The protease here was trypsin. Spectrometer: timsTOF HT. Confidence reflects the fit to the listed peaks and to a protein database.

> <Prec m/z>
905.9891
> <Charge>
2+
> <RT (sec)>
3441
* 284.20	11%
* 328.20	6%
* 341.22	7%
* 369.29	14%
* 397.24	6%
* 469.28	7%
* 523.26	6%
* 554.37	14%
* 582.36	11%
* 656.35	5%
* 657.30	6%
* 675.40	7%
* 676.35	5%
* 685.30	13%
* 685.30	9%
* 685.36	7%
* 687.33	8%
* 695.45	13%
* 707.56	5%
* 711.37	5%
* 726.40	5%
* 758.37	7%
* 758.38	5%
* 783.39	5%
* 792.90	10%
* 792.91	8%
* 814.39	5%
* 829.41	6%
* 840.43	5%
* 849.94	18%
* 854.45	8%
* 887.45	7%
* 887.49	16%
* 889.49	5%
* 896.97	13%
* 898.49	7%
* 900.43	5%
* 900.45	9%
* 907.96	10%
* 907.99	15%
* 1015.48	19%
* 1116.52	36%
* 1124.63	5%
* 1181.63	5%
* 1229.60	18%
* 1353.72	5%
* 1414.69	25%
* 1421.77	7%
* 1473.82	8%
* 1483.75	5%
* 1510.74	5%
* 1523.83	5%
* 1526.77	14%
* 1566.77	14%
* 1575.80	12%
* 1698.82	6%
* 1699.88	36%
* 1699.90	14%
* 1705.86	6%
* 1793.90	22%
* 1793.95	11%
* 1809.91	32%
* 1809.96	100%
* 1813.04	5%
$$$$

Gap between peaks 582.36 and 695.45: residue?
Gap: 113.09 | Match: leucine or isoleucine (L/I) | Residue mass: 113.08

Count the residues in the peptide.
It has 18 residues.

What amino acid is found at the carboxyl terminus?
Lysine, written K.

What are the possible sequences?
LIGIGGAITDAAAETFYK
Assignment confidence: near certain

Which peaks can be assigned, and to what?
1116.52 [y10]; 1414.69 [y14]; 1015.48 [y9]; 1229.60 [y11]; 1566.77 [y16-H2O]; 554.37 [a7]; 695.45 [b8]; 896.97 [precursor-H2O++]; 582.36 [b7]; 284.20 [b3]; 792.90 [y16++]; 900.45 [y8]; 687.33 [y5]; 758.37 [y6]; 341.22 [IGIG internal]; 829.41 [y7]; 1124.63 [b13]; 840.43 [y17-H2O++]; 1510.74 [y15-NH3]

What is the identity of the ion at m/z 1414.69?
You are looking at y14 at m/z 1414.69, which corresponds to the last 14 residues (GGAITDAAAETFYK), charge 1+.